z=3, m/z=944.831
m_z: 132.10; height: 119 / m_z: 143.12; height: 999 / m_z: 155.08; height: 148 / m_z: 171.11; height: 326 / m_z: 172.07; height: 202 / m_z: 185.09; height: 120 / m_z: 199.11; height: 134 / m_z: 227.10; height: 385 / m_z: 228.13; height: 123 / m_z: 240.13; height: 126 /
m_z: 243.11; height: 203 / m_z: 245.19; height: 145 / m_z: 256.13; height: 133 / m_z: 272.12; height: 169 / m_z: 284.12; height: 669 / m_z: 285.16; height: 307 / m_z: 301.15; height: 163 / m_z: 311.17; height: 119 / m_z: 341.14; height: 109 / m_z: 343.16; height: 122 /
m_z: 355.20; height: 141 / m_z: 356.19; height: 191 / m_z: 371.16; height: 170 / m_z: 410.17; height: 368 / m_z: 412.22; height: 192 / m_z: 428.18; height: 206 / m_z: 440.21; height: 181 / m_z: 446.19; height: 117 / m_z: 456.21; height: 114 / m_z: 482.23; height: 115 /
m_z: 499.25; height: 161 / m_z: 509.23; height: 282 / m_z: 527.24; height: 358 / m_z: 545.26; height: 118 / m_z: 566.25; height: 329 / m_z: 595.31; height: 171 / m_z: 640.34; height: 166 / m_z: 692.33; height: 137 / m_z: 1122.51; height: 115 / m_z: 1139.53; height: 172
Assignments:
y1+	132.10
y2+	245.19
b3+	272.12
b6+	545.26
b7+	692.33
b11+	1139.53
b5-H2O+	456.21
b6-H2O+	527.24
b11-NH3+	1122.51
Best candidate: VGDTTAFNYGLLNGLLGNAISGPEGVGIL
Confidence in the match: about even, 50%
Competing matches: VGDTTAFNYGILNGLLGNAISGPEGVGIL, less likely, 10%
The sequence fits with Ile and with Leu.

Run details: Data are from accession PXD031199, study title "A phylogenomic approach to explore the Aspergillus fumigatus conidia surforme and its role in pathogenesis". Proteolytic enzyme: trypsin. MS used: Q Exactive HF.